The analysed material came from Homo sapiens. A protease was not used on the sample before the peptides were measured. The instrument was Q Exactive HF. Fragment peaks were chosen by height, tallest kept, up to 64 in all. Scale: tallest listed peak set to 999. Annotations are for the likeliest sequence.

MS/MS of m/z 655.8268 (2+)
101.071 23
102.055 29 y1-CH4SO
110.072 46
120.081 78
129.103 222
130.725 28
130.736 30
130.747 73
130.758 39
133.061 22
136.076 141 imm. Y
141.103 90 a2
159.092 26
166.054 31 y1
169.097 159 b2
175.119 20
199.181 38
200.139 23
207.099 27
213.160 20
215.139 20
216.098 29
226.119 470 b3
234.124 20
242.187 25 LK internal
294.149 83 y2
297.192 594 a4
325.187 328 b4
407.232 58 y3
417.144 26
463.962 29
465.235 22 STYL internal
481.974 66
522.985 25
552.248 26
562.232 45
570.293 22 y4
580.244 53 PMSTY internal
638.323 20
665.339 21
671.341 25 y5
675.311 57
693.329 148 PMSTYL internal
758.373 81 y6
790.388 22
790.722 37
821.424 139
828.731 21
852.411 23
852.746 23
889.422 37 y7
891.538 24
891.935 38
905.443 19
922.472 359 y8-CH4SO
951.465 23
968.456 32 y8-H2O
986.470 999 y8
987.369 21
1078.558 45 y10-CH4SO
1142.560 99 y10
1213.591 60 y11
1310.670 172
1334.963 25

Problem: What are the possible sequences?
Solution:
1) PAGVPMSTYLKM(+15.99), confident

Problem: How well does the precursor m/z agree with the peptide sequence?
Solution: Theoretical m/z 655.8278; mass error -1.5 ppm.